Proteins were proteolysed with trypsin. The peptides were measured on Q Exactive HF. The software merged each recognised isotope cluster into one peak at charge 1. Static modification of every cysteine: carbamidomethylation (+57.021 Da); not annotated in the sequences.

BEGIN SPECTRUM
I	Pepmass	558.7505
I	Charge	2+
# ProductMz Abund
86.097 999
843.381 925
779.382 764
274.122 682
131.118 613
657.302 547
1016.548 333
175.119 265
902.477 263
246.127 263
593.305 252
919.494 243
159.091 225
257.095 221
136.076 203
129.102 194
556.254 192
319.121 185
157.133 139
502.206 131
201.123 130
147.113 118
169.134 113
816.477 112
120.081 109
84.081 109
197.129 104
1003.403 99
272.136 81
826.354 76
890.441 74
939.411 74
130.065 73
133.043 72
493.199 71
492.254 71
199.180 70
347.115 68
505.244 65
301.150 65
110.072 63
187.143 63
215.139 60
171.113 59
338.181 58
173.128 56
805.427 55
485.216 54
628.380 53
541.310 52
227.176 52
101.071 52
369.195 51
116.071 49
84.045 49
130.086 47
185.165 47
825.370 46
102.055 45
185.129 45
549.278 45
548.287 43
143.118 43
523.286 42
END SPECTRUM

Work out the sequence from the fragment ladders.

Converting the precursor at m/z 558.7505 (2+) to neutral mass gives 1115.486 Da.

Here is the y series, read from the C-terminus and starting from water plus a proton (19.018):
y1 175.119: +156.101 = R
y2 338.181: +163.062 = Y
y3 485.216: +147.035 = M(+15.99)
y4 556.254: +71.038 = A
y5 657.302: +101.048 = T
y6 843.381: +186.079 = W
y7 1003.403: +160.022 = C(+57.02)
Gap from the last y ion to MH+: 113.09 = L/I

The peptide comes out as LCWTAM[Oxidation]YR, calculated mass 1115.489 Da. The mass differences alone cannot distinguish L from I.

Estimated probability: 99%
What each peak is:
86.097  immonium L/I
843.381  y6
779.382  y6-CH4SO
274.122  b2
657.302  y5
175.119  y1
246.127  a2
593.305  y5-CH4SO
159.091  immonium W
136.076  immonium Y
556.254  y4
319.121  internal CW-CO
502.206  y7++
1003.403  y7
826.354  y6-NH3
939.411  y7-CH4SO
133.043  immonium C(cam)
493.199  y7-H2O++
492.254  y4-CH4SO
347.115  internal CW
338.181  y2
485.216  y3
825.370  y6-H2O